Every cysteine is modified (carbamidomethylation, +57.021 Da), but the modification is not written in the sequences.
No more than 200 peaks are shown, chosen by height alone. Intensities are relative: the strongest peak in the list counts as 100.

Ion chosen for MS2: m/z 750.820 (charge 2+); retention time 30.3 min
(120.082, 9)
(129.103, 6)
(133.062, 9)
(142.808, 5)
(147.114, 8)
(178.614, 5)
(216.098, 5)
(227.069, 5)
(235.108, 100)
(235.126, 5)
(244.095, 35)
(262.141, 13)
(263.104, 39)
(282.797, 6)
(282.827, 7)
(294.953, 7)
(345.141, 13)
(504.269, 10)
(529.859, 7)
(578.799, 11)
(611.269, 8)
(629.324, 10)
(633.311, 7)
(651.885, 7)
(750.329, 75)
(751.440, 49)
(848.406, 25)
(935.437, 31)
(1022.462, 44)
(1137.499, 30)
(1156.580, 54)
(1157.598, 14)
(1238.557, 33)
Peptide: DFTN[+0.9840]SSSQEEIDK (prob. 90%)
Formula: C61H93N15O29
Theoretical neutral mass: 1499.6264 Da
Intensity explained: 55%
Bond coverage: 9 of 12
Source protein: Serine/threonine-protein phosphatase 2A regulatory subunit B'' subunit alpha (PPP2R3A, Q06190)
Protein's organism: Homo sapiens
Observed mass: 1499.625 Da
Residues whose order the peaks leave open: D1-F2, S7-Q8, E10-I11
Peaks accounted for: 120.082 = immonium F, 129.103 = y1-H2O, 147.114 = y1, 216.098 = SQ internal, 235.108 = a2, 262.141 = y2, 263.104 = b2, 345.141 = SQE internal, 504.269 = y4, 611.269 = y11-NH3 2+, 633.311 = y5, 848.406 = y7, 935.437 = y8, 1022.462 = y9, 1137.499 = y10, 1238.557 = y11

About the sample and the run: The biological source of the sample is Homo sapiens. Proteins were digested with trypsin. Precursor fragmentation: HCD.